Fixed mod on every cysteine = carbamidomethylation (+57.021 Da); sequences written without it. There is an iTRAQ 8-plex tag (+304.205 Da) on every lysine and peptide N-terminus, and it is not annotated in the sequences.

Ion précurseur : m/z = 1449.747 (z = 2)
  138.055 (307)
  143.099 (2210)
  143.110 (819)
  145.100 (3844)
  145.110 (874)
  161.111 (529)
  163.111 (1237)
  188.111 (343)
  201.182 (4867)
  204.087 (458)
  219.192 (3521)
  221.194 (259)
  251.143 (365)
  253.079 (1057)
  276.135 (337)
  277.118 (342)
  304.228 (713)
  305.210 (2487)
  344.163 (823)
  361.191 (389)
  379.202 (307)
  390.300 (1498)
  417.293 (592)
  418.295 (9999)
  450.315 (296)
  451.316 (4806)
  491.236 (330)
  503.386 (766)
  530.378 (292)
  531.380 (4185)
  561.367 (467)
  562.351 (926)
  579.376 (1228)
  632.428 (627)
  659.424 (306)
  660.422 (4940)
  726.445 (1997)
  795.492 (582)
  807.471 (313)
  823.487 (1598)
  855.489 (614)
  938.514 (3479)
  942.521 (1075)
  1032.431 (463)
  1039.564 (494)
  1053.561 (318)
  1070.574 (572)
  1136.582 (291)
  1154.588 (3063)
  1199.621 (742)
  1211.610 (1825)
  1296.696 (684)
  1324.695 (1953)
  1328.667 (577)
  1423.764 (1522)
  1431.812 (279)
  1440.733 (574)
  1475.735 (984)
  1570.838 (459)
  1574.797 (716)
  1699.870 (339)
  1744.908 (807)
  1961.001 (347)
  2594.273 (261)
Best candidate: LLEYDTDGIVFEEQSEFQK [0.99]
Modifications: only the fixed ones
Formula: C117[13C]14H200N28[15N]2O43
Share of listed intensity explained: 69%
Protein's organism: Penaeus vannamei
Neutral mass: 2897.479 Da
Residues whose order the peaks leave open: none
Annotation: 276.135 -> int(FQ); 277.118 -> int(FE); 305.210 -> cleaved tag; 390.300 -> a1; 418.295 -> b1; 451.316 -> y1; 503.386 -> a2; 531.380 -> b2; 561.367 -> y2-18; 562.351 -> y2-17; 579.376 -> y2; 632.428 -> a3; 660.422 -> b3; 726.445 -> y3; 795.492 -> a4; 823.487 -> b4; 855.489 -> y4; 938.514 -> b5; 942.521 -> y5; 1039.564 -> b6; 1053.561 -> y6-17; 1070.574 -> y6; 1136.582 -> b7-18; 1154.588 -> b7; 1199.621 -> y7; 1211.610 -> b8; 1296.696 -> a9; 1324.695 -> b9; 1328.667 -> y8; 1423.764 -> b10; 1440.733 -> prec-18^2+; 1475.735 -> y9; 1570.838 -> b11; 1574.797 -> y10; 1699.870 -> b12; 1744.908 -> y12; 1961.001 -> y14

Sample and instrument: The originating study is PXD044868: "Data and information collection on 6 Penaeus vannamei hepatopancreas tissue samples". The specimen is from Penaeus vannamei. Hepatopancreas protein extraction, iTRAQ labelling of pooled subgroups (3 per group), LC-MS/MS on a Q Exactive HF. Conditions of this sample: material: hepatopancreas; treatment: white spot syndrome virus infection; time: 12 h post infection. The protein sample was treated with trypsin for digestion. MS/MS acquired on Q Exactive HF.